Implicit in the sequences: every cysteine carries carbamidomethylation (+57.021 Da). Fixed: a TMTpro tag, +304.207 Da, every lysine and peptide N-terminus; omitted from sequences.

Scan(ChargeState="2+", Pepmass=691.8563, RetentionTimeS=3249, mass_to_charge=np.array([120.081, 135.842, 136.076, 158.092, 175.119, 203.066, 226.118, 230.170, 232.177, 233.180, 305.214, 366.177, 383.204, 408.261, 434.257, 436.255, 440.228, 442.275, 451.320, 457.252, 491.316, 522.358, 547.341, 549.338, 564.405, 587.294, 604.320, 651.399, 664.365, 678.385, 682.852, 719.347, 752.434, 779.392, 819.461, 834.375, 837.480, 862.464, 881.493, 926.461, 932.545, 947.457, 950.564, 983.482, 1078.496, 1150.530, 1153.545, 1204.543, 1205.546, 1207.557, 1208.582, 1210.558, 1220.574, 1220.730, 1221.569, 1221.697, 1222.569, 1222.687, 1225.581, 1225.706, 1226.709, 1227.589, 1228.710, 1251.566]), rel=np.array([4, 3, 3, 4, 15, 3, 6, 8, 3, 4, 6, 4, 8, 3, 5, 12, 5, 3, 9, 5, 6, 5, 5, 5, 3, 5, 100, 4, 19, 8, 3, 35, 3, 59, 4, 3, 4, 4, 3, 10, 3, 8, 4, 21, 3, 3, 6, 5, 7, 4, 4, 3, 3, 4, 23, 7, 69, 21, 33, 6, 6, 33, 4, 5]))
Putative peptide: MLDDFGPQR (0.99)
Modifications: only the fixed ones | Elemental formula: C54[13C]7H96N14[15N]2O18S | Precursor error: -0.3 ppm | Matched intensity: 50% | Bond coverage: 7 of 8 | Taxon: Mus musculus | Precursor neutral mass: 1381.698 Da
Fragment matches:
ion	m/z
immonium F	120.081
y1-17	158.092
y1	175.119
internal PQ	226.118
whole tag	305.214
y3-17	383.204
a1	408.261
b1	436.255
y4-17	440.228
y4	457.252
b2	549.338
y5-17	587.294
y5	604.320
b3	664.365
p-18^2+	682.852
y6	719.347
b4	779.392
y7	834.375
b5	926.461
y8	947.457
b6	983.482
b8	1208.582

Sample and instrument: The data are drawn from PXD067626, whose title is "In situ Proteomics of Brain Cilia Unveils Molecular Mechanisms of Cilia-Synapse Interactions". Sample organism: Mus musculus. The sample was digested using trypsin. Tandem mass spectra were obtained by HCD.